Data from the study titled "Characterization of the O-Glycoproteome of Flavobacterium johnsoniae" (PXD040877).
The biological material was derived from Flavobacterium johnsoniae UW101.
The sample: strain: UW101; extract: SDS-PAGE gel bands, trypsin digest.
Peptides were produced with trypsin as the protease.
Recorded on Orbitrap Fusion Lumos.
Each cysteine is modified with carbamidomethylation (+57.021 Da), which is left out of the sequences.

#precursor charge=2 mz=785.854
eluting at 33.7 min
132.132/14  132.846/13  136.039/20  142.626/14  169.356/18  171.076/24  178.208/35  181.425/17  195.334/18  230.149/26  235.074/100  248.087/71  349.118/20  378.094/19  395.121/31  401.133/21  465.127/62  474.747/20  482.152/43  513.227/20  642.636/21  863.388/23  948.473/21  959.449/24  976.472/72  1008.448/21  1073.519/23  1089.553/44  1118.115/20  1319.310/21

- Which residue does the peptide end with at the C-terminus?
  Aspartate (D).

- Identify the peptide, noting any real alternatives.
  #1 TKNNEEFLISM(ox)ND: secure, 99%

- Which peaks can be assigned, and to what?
  235.074  int(SM(ox))
976.472  b8
248.087  y2
465.127  y4-NH3
1089.553  b9
482.152  y4
395.121  y3
230.149  b2
959.449  b8-NH3
863.388  b7
948.473  a8
349.118  int(SM(ox)N)
378.094  y3-NH3